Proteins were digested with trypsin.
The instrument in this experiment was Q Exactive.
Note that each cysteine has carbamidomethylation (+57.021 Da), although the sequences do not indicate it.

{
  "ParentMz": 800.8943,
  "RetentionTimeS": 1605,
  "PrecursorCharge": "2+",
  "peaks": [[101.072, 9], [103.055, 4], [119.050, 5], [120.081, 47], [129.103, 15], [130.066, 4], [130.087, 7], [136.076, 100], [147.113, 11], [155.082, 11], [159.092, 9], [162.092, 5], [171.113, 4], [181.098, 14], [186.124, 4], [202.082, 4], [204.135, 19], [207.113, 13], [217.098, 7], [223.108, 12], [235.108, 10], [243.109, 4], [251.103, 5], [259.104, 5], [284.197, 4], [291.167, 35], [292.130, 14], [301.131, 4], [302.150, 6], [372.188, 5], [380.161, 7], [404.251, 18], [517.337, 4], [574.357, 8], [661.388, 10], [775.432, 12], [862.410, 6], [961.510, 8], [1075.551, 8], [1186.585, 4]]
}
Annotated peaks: 136.076 = immonium Y, 120.081 = immonium F, 291.167 = y3, 204.135 = y2, 404.251 = y4, 129.103 = y1-H2O, 292.130 = internal YQ, 207.113 = a2, 775.432 = y8, 223.108 = internal SY-CO, 147.113 = y1, 235.108 = b2, 661.388 = y7, 159.092 = immonium W, 101.072 = immonium Q, 1075.551 = y10, 574.357 = y6, 961.510 = y9, 380.161 = b3-H2O, 130.087 = y1-NH3, 217.098 = b2-H2O, 259.104 = internal NSG, 251.103 = internal SY, 372.188 = internal NSGL, 171.113 = internal GL, 186.124 = y2-H2O, 202.082 = internal NS, 301.131 = internal NW, 517.337 = y5, 243.109 = internal QN, 284.197 = internal GLL, 1186.585 = y11-NH3
Call: FSYQNWNSGLLSGK (99%)
Modifications: none; Monoisotopic mass: 1599.7682 Da; Precursor error: +3.7 ppm; Bonds covered: 11 of 13; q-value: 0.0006; Order taken from the database: F1-S2, Y3-Q4